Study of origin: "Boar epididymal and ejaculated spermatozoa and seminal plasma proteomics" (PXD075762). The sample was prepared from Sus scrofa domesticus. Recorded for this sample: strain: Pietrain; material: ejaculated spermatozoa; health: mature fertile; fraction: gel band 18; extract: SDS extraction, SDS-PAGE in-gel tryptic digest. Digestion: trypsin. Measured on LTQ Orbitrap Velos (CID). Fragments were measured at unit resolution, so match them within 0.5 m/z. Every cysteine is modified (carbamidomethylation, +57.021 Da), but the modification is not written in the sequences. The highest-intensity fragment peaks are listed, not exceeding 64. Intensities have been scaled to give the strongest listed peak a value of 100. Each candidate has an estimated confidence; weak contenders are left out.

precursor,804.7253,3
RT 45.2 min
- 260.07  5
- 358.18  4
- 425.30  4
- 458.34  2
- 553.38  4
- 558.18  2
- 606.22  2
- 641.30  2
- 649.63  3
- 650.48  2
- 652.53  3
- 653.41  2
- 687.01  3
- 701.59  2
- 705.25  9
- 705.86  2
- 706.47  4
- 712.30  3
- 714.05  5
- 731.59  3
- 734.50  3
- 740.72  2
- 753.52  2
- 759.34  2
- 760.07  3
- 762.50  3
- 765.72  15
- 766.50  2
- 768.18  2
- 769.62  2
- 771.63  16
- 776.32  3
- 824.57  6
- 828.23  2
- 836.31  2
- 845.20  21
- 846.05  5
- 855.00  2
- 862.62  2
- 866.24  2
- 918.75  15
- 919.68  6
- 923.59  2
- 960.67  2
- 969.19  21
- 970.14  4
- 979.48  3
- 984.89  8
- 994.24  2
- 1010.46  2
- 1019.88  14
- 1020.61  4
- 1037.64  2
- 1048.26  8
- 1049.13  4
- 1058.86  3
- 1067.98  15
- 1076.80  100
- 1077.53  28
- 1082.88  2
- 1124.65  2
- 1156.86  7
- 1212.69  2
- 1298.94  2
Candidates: {"VCGGTTFVYQSSSNVATVKYSR as its M+1 isotope": "good, 90%"}
Modified residues: only the fixed ones | Molecular formula: C104H163N29O35S | Matched intensity: 64% | Precursor neutral mass: 2411.154 Da (M+1 peak) | Order taken from the database: V8-Y9, Q10-V15, A16-T17, Y20-R22
Fragment assignments: 260.07 [b2], 425.30 [y3], 553.38 [y4], 652.53 [y5], 705.25 [b7-H2O or y13-H2O 2+], 714.05 [y13 2+], 771.63 [y21 3+], 824.57 [y7], 845.20 [y15 2+], 918.75 [y16 2+], 969.19 [y17 2+], 984.89 [b19-H2O 2+], 994.24 [b19 2+], 1019.88 [y18 2+], 1020.61 [y9-NH3], 1048.26 [y19 2+], 1067.98 [y20-H2O 2+ or y20-NH3 2+], 1076.80 [y20 2+], 1156.86 [y21 2+]